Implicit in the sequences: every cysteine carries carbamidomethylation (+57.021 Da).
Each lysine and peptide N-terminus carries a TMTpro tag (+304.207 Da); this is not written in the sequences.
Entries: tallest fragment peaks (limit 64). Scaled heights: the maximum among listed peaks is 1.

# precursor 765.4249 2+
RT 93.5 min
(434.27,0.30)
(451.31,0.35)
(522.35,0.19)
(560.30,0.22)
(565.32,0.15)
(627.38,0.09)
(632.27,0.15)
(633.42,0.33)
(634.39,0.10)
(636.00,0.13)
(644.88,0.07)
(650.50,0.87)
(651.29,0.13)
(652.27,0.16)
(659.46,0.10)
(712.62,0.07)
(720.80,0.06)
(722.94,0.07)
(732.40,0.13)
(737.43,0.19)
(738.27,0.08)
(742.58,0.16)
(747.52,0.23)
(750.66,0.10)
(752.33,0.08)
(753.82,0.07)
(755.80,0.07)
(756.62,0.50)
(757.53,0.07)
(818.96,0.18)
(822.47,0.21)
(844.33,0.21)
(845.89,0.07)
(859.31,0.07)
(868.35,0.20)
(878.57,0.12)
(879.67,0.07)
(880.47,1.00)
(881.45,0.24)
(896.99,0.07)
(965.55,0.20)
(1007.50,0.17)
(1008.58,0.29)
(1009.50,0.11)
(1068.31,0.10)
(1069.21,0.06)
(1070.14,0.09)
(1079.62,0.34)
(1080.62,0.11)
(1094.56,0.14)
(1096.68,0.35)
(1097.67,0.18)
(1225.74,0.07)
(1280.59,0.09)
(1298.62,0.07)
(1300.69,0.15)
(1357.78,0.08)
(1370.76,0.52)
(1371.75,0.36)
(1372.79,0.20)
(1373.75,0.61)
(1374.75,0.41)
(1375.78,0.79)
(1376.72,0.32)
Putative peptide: EMSIDQAK (prob. 0.98)
PTMs: only the fixed ones
Elemental formula: C53[13C]14H114N12[15N]4O21S
Intensity explained: 46%
Bond coverage: 6 of 7
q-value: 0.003
Species: Homo sapiens
Neutral mass: 1528.835 Da
Assignments: 434.27 -> b_1, 451.31 -> y_1, 522.35 -> y_2, 565.32 -> b_2, 633.42 -> y_3-NH3, 650.50 -> y_3, 652.27 -> b_3, 737.43 -> a_4, 747.52 -> b_4-H2O or y_4-H2O, 756.62 -> p-H2O++, 878.57 -> y_5, 879.67 -> y_5 isotope, 880.47 -> b_5, 881.45 -> b_5 isotope, 965.55 -> y_6, 1008.58 -> b_6, 1009.50 -> b_6 isotope, 1079.62 -> b_7, 1080.62 -> b_7 isotope, 1096.68 -> y_7, 1097.67 -> y_7 isotope

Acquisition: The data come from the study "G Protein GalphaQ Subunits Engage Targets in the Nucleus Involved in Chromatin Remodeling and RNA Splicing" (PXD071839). The sample analysed here came from Homo sapiens. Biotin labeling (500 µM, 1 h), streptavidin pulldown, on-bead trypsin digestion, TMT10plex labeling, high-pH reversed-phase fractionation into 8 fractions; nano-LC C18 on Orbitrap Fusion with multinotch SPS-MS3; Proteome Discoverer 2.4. Sample conditions: strain: HEK293A; material: cells; extract: streptavidin pulldown of biotinylated proteins; multiplexed conditions: Galphaq(Q209L)-TurboID, Galphaq(wild type)-TurboID, TurboID-CaaX control. Enzyme used for proteolysis: trypsin. Instrument and fragmentation method: Orbitrap Fusion, CID. MS2 resolution: low (0.5 m/z tolerance).